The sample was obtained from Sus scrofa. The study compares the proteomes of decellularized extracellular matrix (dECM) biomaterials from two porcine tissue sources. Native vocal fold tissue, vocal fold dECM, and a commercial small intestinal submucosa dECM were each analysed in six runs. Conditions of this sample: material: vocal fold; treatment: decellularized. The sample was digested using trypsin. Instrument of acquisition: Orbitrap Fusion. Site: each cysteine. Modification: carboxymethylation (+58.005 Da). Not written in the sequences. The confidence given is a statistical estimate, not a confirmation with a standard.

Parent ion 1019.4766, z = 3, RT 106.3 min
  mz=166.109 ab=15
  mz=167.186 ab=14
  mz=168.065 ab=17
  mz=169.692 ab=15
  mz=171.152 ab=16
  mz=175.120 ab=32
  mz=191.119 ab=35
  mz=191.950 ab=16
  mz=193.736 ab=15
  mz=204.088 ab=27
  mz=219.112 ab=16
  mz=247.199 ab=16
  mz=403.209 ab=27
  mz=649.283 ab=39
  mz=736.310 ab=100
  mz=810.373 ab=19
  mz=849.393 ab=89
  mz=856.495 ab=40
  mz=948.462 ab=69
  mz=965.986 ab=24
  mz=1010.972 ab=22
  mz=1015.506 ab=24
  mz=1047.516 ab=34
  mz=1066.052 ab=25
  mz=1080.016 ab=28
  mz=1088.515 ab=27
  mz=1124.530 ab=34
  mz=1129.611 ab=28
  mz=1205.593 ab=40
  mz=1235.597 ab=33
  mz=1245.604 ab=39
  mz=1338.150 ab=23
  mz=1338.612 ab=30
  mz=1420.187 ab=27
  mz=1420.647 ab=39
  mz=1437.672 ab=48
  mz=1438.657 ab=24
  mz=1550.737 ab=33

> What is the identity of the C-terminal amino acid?
Arginine, written R.

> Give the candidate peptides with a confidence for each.
1. AFYDAELAQMQTHISDTSVVLSMDNNR: 0.99

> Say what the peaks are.
175.12 y1, 191.12 a2, 219.11 b2, 403.21 y3, 649.28 y5, 736.31 y6, 810.37 b7, 849.39 y7, 948.46 y8, 1047.52 y9, 1080.02 y19-NH3++, 1088.52 y19++, 1235.60 y11, 1338.15 y24++, 1420.65 y13-NH3, 1437.67 y13, 1550.74 y14